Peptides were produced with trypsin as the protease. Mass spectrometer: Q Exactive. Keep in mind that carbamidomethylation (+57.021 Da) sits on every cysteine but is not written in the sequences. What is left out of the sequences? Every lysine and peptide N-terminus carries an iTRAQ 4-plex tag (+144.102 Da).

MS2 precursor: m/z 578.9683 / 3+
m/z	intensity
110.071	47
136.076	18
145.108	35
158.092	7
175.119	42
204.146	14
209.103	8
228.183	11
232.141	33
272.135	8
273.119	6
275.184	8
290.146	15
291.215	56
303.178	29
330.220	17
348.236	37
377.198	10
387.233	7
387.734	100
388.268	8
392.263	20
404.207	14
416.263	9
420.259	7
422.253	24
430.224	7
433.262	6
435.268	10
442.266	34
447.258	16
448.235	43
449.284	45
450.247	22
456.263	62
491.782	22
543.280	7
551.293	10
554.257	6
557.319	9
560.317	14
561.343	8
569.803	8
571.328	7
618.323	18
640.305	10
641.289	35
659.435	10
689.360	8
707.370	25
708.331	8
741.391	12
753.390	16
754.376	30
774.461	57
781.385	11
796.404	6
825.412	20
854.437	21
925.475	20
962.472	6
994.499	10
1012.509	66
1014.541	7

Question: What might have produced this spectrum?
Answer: SLSEGYPTAQHEK
Confidence in the match: firm, 99%

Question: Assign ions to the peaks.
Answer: 291.215 [y1+], 420.259 [y2+], 557.319 [y3+], 232.141 [b1+], 618.323 [b5+], 781.385 [b6+], 204.146 [a1+], 753.390 [a6+], 110.071 [imm H], 136.076 [imm Y], 145.108 [cleaved tag]

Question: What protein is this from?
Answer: Very long-chain specific acyl-CoA dehydrogenase, mitochondrial (Acadvl, P50544), residues 589 to 601.

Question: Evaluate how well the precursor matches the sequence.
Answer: Calculated m/z: 578.9682; error: +0.2 ppm.